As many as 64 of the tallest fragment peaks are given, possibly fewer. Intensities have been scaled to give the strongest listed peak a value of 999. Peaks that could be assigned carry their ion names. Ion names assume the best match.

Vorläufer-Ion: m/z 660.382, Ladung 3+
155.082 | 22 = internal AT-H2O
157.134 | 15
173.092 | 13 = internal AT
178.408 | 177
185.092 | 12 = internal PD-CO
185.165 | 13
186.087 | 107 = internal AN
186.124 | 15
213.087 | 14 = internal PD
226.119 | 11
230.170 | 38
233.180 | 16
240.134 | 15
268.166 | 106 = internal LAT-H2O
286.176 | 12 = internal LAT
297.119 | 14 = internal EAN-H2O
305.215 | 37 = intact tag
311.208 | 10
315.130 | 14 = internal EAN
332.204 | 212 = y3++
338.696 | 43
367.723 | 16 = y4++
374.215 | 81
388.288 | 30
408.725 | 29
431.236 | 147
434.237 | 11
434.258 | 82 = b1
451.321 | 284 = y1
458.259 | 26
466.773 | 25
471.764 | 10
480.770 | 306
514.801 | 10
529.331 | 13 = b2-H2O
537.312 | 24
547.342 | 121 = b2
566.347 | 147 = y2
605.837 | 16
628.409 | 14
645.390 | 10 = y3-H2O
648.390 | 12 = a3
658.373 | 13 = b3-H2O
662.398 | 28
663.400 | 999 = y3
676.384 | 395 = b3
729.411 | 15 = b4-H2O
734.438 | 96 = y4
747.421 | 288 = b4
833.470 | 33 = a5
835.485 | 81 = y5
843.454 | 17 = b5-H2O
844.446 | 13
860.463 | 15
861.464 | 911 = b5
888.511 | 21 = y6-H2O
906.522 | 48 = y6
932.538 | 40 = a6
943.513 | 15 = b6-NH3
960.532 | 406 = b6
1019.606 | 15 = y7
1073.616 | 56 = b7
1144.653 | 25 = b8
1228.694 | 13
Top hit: (+304.21)-ELEANVLATAPDK(+304.21), near certain, 99%
Modified residues: a TMTpro tag on the N-terminus and a TMTpro tag on K13
Molecular formula: C75[13C]14H149N17[15N]4O28
Intensity explained: 80%
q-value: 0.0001
Protein match: Structural maintenance of chromosomes protein 4 (SMC4, Q9NTJ3)
Location: 841-853
Taxon: Homo sapiens
Measured neutral mass: 1978.124 Da

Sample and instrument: Sample source (organism): Homo sapiens. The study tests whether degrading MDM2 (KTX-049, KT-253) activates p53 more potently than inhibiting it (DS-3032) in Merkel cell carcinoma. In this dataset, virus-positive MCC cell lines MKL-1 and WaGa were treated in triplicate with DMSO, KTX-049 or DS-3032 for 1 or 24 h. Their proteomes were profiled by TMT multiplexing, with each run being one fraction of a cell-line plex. Digestion protease: trypsin. The spectra come from Orbitrap Fusion Lumos, and fragmentation was by HCD.